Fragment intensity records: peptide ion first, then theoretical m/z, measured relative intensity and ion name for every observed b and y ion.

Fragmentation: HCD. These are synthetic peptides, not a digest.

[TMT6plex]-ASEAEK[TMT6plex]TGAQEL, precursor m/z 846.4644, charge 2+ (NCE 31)
132.102|0.01 [y(1)] 388.239|0.03 [b(2)]
389.203|0.02 [y(3)] 517.282|0.18 [b(3)]
537.813|0.12 [b(6)(2+)] 588.337|0.22 [b(7)(2+)]
616.848|0.13 [b(8)(2+)] 652.367|0.26 [b(9)(2+)]
716.396|0.60 [b(10)(2+)] 717.362|0.12 [b(5)]
780.917|1.00 [b(11)(2+)] 975.567|0.11 [y(7)]
1074.620|0.03 [b(6)] 1104.610|0.04 [y(8)]
1175.647|0.12 [y(9)] 1303.726|0.06 [b(9)]
1304.690|0.03 [y(10)]

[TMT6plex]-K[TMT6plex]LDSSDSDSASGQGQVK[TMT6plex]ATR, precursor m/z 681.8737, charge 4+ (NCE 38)
175.119|0.22 [y(1)] 276.167|0.03 [y(2)]
294.218|0.13 [b(1)(2+)] 347.204|0.05 [y(3)]
350.760|0.06 [b(2)(2+)] 352.734|0.02 [y(4)(2+)]
402.269|0.02 [y(5)(2+)] 408.273|1.00 [b(3)(2+)]
451.789|0.06 [b(4)(2+)] 466.298|0.02 [y(6)(2+)]
494.809|0.05 [y(7)(2+)] 495.305|0.08 [b(5)(2+)]
552.819|0.42 [b(6)(2+)] 558.838|0.02 [y(8)(2+)]
587.349|0.09 [y(9)(2+)] 587.428|0.01 [b(1)]
596.335|0.06 [b(7)(2+)] 630.865|0.09 [y(10)(2+)]
653.848|0.45 [b(8)(2+)] 666.383|0.09 [y(11)(2+)]
697.364|0.24 [b(9)(2+)] 704.462|0.03 [y(4)]
709.899|0.34 [y(12)(2+)] 732.883|0.16 [b(10)(2+)]
767.413|0.10 [y(13)(2+)] 776.399|0.06 [b(11)(2+)]
793.430|0.02 [b(17)(3+)] 803.530|0.03 [y(5)]
804.909|0.05 [b(12)(2+)] 810.929|0.23 [y(14)(2+)]
815.539|0.03 [b(3)] 850.792|0.12 [b(19)(3+)]
868.442|0.04 [y(15)(2+)] 868.939|0.08 [b(13)(2+)]
897.450|0.02 [b(14)(2+)] 911.958|0.03 [y(16)(2+)]
955.474|0.16 [y(17)(2+)] 961.479|0.02 [b(15)(2+)]
988.610|0.06 [y(7)] 989.603|0.03 [b(5)]
1012.988|0.01 [y(18)(2+)] 1069.530|0.02 [y(19)(2+)]
1104.630|0.03 [b(6)] 1173.690|0.02 [y(9)]
1260.722|0.02 [y(10)]

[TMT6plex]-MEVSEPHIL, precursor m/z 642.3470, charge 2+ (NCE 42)
132.102|0.02 [y(1)] 245.186|0.03 [y(2)]
361.211|0.11 [b(1)] 382.245|0.04 [y(3)]
479.298|0.04 [y(4)] 490.253|0.40 [b(2)]
520.258|0.03 [b(7)(2+)] 589.322|0.35 [b(3)]
676.354|0.39 [b(4)] 805.396|1.00 [b(5)]
902.449|0.16 [b(6)]

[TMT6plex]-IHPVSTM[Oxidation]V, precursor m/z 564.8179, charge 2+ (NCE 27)
265.122|0.48 [y(2)] 338.721|0.17 [b(4)(2+)]
343.254|0.07 [b(1)] 366.169|0.20 [y(3)]
382.237|0.15 [b(5)(2+)] 432.761|0.27 [b(6)(2+)]
453.201|0.28 [y(4)] 480.313|0.68 [b(2)]
506.278|1.00 [b(7)(2+)] 577.366|0.04 [b(3)]
649.323|0.31 [y(6)] 676.434|0.64 [b(4)]
763.466|0.18 [b(5)] 786.381|0.01 [y(7)]
864.514|0.14 [b(6)]